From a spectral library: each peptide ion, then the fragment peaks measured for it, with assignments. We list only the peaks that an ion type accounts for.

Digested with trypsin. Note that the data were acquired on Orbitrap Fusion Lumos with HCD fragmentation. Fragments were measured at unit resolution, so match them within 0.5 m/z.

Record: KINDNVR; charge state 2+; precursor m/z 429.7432
1. 175.08  8 y1+
2. 214.23  4 a2+
3. 224.23  3 b2-H2O+
4. 242.20  3 b2+
5. 371.23  3 y3-NH3+
6. 388.26  15 y3+
7. 389.20  3 y3+ isotope
8. 471.28  2 b4+
9. 503.33  10 y4+
10. 504.26  2 y4+ isotope
11. 568.34  2 b5-NH3+
12. 599.33  2 y5-H2O+
13. 600.33  9 y5-NH3+
14. 601.32  3 y5-NH3+ isotope
15. 617.32  100 y5+
16. 618.31  39 y5+ isotope
17. 713.39  3 y6-NH3+
18. 714.44  1 y6-NH3+ isotope
19. 730.43  74 y6+
20. 731.45  31 y6+ isotope
How sure: very strong

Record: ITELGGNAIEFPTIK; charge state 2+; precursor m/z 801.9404
1. 187.15  20 a2+
2. 197.12  34 b2-H2O+
3. 215.18  28 b2+
4. 260.16  9 y2+
5. 326.19  55 b3-H2O+
6. 344.19  28 b3+
7. 361.24  9 y3+
8. 429.22  11 a4+
9. 440.32  14 y4-H2O+ or b4-NH3+
10. 457.31  10 b4+
11. 458.31  81 y4+
12. 459.30  26 y4+ isotope
13. 605.40  42 y5+
14. 606.37  12 y5+ isotope
15. 716.46  9 y6-H2O+
16. 734.49  40 y6+
17. 735.44  17 y6+ isotope
18. 739.36  8 b8-NH3+
19. 756.41  9 b8+
20. 847.57  32 y7+
21. 848.60  15 y7+ isotope
22. 918.58  26 y8+
23. 919.55  11 y8+ isotope
24. 1032.60  15 y9+
25. 1033.53  8 y9+ isotope
26. 1089.65  27 y10+
27. 1090.68  15 y10+ isotope
28. 1128.59  9 b11-NH3+
29. 1129.65  11 y11-NH3+
30. 1146.68  100 y11+
31. 1147.70  46 y11+ isotope
32. 1259.75  35 y12+
33. 1260.74  20 y12+ isotope
34. 1388.80  20 y13+
35. 1389.79  9 y13+ isotope
How sure: very strong